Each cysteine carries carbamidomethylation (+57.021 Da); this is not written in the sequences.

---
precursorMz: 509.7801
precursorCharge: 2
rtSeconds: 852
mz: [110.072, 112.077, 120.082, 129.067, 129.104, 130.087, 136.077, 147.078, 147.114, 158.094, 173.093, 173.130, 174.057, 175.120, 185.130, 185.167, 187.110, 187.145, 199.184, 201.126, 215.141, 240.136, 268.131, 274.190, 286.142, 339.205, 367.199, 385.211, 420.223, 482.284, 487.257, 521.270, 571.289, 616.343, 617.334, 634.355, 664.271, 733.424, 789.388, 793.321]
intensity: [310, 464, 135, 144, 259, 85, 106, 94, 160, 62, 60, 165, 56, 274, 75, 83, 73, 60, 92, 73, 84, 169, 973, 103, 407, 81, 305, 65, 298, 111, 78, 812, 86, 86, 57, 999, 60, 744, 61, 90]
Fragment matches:
y1 +K	147.114
y4 +NM[Oxidation]L	521.270
y5 +L	634.355
y6 +V	733.424
b2 +K[Formyl]E	286.142
b3 +V	385.211
y1-NH3	130.087
y5-NH3	617.334
b2-H2O	268.131
b3-H2O	367.199
a1	129.104
Call: K[Formyl]EVLNM[Oxidation]LK 80%; else [Formyl]-KEVLNM[Oxidation]LK 5%; else none of these 15%
Observed mass: 1017.546 Da

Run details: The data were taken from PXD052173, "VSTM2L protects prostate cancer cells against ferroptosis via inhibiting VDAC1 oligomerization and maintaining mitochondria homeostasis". The material is from Homo sapiens. Anti-Flag immunoprecipitation with protein A/G agarose from LNCaP lysates, SDS-PAGE, Coomassie staining, excision of differential bands, in-gel digestion; LC-MS/MS on Q Exactive HF. Proteins were proteolysed with trypsin. These are HCD spectra acquired on Q Exactive HF.